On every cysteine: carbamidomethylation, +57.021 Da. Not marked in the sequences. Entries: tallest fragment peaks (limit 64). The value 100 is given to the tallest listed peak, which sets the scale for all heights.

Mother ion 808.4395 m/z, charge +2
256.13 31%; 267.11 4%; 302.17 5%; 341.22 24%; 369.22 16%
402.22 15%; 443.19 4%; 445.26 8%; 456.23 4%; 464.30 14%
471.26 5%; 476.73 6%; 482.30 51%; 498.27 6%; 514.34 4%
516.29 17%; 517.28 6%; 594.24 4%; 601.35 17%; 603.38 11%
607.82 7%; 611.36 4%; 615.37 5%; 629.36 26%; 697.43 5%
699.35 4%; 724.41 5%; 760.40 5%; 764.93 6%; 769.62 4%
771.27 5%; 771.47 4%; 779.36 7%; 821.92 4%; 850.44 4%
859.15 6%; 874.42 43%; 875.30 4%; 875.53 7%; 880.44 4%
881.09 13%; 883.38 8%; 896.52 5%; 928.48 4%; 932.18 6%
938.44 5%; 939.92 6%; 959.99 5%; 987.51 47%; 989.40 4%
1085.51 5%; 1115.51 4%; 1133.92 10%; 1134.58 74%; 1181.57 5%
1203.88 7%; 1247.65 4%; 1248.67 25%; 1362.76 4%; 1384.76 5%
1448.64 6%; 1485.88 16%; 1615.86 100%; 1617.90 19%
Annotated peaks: 1615.86 parent, 1134.58 y10, 482.30 b5, 987.51 y9, 874.42 y8, 256.13 b3, 629.36 b6, 341.22 a4, 369.22 b4, 464.30 b5-H2O, 517.28 y5, 764.93 y14 2+, 1384.76 b13, 611.36 b6-H2O, 1247.65 y11
Leading candidate: SPAIIFIDEIDAVGR (99%)
Modifications: none | Chemical formula: C73H118N18O23 | Monoisotopic mass: 1614.8617 Da | Precursor error: +1.7 ppm | Matched intensity: 57% | Cleavages seen: 8 of 14 | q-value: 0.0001 | Protein match: ATP-dependent zinc metalloprotease FtsH (ftsH, A0A1J7BSN8) | Order not fixed by the main ion series: P2-A3, D8-I10, D11-V13, G14-R15

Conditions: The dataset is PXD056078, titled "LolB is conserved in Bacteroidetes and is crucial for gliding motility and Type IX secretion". Source species: Flavobacterium johnsoniae. The protein sample was treated with trypsin for digestion. Instrument | timsTOF Pro.